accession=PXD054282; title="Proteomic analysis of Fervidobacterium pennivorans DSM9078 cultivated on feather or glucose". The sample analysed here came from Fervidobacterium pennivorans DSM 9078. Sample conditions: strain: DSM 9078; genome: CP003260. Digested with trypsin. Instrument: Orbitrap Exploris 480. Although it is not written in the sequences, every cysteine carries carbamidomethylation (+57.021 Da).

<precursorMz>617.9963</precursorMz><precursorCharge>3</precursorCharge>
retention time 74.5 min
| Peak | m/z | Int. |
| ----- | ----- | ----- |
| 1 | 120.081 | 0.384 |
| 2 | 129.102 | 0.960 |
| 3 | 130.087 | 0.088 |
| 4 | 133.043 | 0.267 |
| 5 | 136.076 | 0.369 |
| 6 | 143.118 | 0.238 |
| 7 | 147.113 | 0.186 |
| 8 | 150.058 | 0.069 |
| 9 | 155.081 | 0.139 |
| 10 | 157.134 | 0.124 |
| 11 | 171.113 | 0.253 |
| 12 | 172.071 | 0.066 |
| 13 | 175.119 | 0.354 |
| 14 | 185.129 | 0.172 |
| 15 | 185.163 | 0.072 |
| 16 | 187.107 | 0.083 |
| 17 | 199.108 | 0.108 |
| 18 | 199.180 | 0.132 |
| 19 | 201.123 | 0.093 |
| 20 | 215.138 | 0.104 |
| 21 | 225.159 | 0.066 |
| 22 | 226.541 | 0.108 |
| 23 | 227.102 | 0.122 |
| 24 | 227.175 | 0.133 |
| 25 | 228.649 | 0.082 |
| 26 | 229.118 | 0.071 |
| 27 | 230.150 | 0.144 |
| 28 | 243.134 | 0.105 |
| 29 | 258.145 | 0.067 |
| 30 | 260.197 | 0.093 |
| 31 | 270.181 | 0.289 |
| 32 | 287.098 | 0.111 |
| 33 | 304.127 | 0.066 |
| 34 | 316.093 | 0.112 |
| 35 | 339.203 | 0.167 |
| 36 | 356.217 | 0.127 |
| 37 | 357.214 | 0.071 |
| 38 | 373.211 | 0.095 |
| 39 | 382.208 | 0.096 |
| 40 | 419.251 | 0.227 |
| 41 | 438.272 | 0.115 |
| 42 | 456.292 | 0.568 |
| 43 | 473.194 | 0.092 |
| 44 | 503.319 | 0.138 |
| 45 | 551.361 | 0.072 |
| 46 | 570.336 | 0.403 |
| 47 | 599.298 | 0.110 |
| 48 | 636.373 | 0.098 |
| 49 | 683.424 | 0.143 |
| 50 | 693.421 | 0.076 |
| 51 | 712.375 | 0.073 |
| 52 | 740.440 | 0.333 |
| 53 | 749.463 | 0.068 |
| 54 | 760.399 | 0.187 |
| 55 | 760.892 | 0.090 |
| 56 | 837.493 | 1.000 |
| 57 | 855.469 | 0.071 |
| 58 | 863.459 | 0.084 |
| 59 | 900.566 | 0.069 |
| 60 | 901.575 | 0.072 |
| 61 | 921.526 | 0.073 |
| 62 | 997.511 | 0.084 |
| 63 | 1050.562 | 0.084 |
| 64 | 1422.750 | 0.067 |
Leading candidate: IGVLSVGNDCPGLNPAIR
ID confidence: near certain
Mods: only the fixed ones; Formula: C79H134N24O25S; Monoisotopic mass: 1850.9673 Da; Precursor mass error: -0.1 ppm; Explained intensity: 39%; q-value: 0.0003; Protein match: 6-phosphofructokinase (Ferpe_1765, H9UE75); Location: 4-21; Order taken from the database: I1-G2, L4-C10, P11-G12, P15-I17
Identified fragments: immonium C(cam) (133.043), a2 (143.118), b2 (171.113), y1 (175.119), y4++ (228.649), b3 (270.181), internal-GND (287.098), internal-GVLS (357.214), internal-PGLN (382.208), y8++ (419.251), y4 (456.292), b6-H2O (551.361), y5 (570.336), y6 (683.424), y8 (837.493)